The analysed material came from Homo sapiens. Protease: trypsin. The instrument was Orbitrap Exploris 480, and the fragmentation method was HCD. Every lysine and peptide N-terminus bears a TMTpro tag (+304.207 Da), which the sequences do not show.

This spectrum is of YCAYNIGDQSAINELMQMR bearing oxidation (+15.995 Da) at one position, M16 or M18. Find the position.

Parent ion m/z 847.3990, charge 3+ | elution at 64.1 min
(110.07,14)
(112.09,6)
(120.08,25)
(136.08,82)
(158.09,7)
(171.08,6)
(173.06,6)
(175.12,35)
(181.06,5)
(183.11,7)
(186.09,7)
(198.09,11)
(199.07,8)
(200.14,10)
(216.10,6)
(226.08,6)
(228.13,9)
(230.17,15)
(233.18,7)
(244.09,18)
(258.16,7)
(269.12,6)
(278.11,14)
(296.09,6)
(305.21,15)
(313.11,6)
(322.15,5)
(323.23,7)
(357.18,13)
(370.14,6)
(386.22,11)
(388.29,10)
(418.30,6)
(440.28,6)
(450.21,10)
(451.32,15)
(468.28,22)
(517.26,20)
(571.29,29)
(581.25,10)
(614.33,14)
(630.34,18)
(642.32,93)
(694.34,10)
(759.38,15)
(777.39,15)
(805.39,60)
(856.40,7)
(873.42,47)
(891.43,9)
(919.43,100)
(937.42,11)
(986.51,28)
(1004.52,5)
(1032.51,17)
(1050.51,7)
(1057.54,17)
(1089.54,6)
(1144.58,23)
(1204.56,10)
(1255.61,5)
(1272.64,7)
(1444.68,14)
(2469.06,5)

The modification is assigned to M18: YCAYNIGDQSAINELMQM(+15.99)R. M18 accounts for y2 at 322.15 and y3 at 450.21, which M16 cannot do.

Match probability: 0.99
Peak identities: 175.12 = y1; 322.15 = y2; 450.21 = y3; 581.25 = y4; 694.34 = y5; 937.42 = y7; 1050.51 = y8; 468.28 = b1; 571.29 = b2; 642.32 = b3; 805.39 = b4; 919.43 = b5; 1032.51 = b6; 1089.54 = b7; 1204.56 = b8; 158.09 = y1-NH3; 258.16 = y2-CH4SO; 386.22 = y3-CH4SO; 517.26 = y4-CH4SO; 630.34 = y5-CH4SO; 759.38 = y6-CH4SO; 873.42 = y7-CH4SO; 986.51 = y8-CH4SO; 1057.54 = y9-CH4SO; 1144.58 = y10-CH4SO; 1272.64 = y11-CH4SO; 1444.68 = y13-CH4SO; 440.28 = a1; 614.33 = a3; 777.39 = a4; 891.43 = a5; 1004.52 = a6; 173.06 = internal GD; 198.09 = internal QS-H2O; 200.14 = internal NI-CO; 216.10 = internal QS; 228.13 = internal NI; 244.09 = internal DQ; 278.11 = internal YN; 357.18 = internal INE; 112.09 = Imm-R-NH3; 136.08 = Imm-Y; 305.21 = intact tag